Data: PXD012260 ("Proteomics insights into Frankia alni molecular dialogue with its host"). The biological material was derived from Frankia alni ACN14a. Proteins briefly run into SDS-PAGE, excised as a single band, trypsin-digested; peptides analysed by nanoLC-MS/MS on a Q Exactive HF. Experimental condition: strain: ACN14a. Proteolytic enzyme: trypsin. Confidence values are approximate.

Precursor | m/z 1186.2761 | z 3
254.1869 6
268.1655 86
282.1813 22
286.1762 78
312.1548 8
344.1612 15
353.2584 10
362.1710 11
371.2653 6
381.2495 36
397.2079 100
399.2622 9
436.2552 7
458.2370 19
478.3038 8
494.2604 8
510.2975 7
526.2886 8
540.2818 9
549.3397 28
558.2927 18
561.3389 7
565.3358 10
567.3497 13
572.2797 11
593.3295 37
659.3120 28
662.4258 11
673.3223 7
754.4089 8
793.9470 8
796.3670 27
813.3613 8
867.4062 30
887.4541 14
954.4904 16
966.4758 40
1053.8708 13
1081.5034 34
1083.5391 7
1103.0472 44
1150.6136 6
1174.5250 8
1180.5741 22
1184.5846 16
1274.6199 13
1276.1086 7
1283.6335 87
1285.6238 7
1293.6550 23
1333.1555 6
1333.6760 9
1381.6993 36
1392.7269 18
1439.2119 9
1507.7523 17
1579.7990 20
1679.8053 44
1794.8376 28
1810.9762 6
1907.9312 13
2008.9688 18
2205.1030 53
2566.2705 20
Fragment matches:
ion	m/z
b_3-H2O	268.1655
int. LPA	282.1813
b_3	286.1762
int. DPV	312.1548
y_3-NH3	344.1612
int. PTY	362.1710
a_4	371.2653
b_4-H2O	381.2495
int. PAID	397.2079
b_4	399.2622
y_4	458.2370
b_5-H2O	478.3038
int. PAIDP	494.2604
int. PVTID	526.2886
b_6-H2O	549.3397
int. PVPTY	558.2927
b_6	567.3497
y_5	572.2797
int. PAIDPV	593.3295
y_6	659.3120
b_7-H2O	662.4258
y_7	796.3670
y_8	867.4062
y_9	966.4758
y_10	1081.5034
y_21^2	1103.0472
y_11	1180.5741
y_22^2	1184.5846
y_24-H2O^2	1274.6199
y_24^2	1283.6335
y_12	1293.6550
y_25^2	1333.1555
y_26^2	1381.6993
y_13	1392.7269
y_27^2	1439.2119
y_14	1507.7523
y_30^2	1579.7990
y_16	1679.8053
y_17	1794.8376
y_18	1907.9312
y_19	2008.9688
y_21	2205.1030
y_24	2566.2705
Best match: ALTLPAIDPVPTYPVTIDGDDVLVDVAHSNPERG
How sure: 0.99
Could also be: none
Modifications: none
Formula: C158H250N40O53
Theoretical neutral mass: 3555.8097 Da
Mass error: -0.9 ppm
Explained intensity: 87%
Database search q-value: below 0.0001
From protein: Dioxygenase ferredoxin subunit (FRAAL4561, Q0RH31)
Protein positions: 86-119
Organism: Frankia alni
Residues the ladder does not order: A1-T3, P5-A6, P11-T12, P14-V15, G19-D20, P31-G34